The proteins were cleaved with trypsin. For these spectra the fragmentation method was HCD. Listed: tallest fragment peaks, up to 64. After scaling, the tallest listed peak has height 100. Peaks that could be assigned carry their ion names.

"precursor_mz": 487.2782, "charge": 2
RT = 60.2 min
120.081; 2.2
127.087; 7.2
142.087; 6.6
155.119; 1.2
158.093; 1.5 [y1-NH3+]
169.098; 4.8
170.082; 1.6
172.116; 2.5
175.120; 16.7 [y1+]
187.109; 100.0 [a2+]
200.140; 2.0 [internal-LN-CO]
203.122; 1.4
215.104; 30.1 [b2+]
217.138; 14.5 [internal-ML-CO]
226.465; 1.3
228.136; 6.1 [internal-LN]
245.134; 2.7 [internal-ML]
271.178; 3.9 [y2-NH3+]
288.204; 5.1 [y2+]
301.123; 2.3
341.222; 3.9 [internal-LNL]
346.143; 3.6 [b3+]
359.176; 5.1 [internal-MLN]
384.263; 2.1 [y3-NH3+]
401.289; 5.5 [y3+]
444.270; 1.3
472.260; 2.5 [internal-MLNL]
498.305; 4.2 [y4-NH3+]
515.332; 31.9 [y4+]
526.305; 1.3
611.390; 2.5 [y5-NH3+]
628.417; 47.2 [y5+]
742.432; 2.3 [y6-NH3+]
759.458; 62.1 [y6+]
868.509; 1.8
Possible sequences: {"DVMLNLLR": "favoured", "DVMINLLR": "outside chance"}